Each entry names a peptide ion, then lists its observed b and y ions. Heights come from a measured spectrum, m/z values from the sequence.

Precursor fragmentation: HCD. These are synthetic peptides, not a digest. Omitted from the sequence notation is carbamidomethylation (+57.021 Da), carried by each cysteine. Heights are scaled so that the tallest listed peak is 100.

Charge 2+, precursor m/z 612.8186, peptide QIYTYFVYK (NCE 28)
(1096.571 4) = y8
(1078.524 1) = b8
(983.487 100) = y7
(820.424 65) = y6
(719.376 53) = y5
(556.313 27) = y4
(492.247 7) = y7^2
(410.716 1) = y6^2
(409.245 17) = y3
(405.213 1) = b3
(360.192 4) = y5^2
(310.176 44) = y2
(242.150 16) = b2
(147.113 17) = y1

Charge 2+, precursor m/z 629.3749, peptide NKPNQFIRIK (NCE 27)
(1015.605 100) = y8
(918.552 4) = y7
(676.450 5) = y5
(572.353 12) = y9^2
(556.322 5) = b9^2
(508.306 39) = y8^2
(499.780 8) = b8^2
(260.197 6) = y2
(243.145 17) = b2
(147.113 14) = y1

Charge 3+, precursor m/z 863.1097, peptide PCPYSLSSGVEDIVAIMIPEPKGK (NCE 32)
(1292.546 22) = b12
(1182.692 21) = y11
(1165.619 17) = y22^2
(1083.623 42) = y10
(1012.586 21) = y9
(935.503 11) = y18^2
(899.502 39) = y8
(768.461 29) = y7
(718.323 17) = b6
(655.377 100) = y6
(518.207 12) = b4
(429.282 43) = y4
(258.091 43) = b2
(204.134 7) = y2
(147.113 22) = y1

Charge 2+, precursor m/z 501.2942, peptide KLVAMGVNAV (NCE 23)
(884.502 74) = b9
(873.486 1) = y9
(813.465 100) = b8
(760.402 3) = y8
(699.422 58) = b7
(661.334 12) = y7
(600.354 18) = b6
(590.297 8) = y6
(543.332 46) = b5
(459.256 10) = y5
(442.755 77) = b9^2
(412.292 20) = b4
(407.236 39) = b8^2
(402.235 2) = y4
(350.215 8) = b7^2
(341.255 31) = b3
(303.166 19) = y3
(300.681 1) = b6^2
(242.186 6) = b2
(189.123 37) = y2
(118.086 43) = y1